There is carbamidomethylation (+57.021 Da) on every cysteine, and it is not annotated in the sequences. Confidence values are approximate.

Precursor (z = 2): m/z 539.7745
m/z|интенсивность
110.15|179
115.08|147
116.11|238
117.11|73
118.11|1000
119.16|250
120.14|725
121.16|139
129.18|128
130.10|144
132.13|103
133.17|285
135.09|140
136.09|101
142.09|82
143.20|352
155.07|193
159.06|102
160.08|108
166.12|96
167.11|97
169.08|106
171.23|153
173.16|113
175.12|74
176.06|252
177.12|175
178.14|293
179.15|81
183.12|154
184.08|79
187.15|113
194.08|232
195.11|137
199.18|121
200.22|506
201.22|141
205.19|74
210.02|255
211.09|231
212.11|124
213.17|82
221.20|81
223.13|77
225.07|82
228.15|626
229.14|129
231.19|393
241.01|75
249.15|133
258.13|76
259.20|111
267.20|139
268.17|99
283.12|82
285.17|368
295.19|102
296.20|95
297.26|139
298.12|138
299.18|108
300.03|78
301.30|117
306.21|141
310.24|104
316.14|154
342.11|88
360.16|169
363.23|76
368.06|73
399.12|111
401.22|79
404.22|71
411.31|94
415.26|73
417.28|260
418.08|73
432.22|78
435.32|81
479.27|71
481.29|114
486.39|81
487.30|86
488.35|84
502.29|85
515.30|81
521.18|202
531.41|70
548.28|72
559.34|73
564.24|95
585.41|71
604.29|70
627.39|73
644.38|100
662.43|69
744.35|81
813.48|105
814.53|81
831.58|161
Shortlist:
#1 NLGFTEEGIV (prob. 0.99)
Modified residues: none
Formula: C48H75N11O17
Precursor error: +0.2 ppm
Backbone bonds with an ion: 6 of 9
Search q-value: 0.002
Measured neutral mass: 1077.534 Da
Residues the ladder does not order: N1-L2, T5-E6, E7-G8
Marked peaks:
y1+	118.11
F immonium	120.14
a2+	200.22
b2+	228.15
y2+	231.19
b3-H2O+	267.20
b3+	285.17
a4+	404.22
b4-NH3+	415.26
y4+	417.28
y4+ 13C	418.08
b4+	432.22
b5-H2O+	515.30
b6+	662.43

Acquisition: The digestion used trypsin. The method of fragmentation was HCD. The fragment scans are low resolution (about ±0.5 m/z).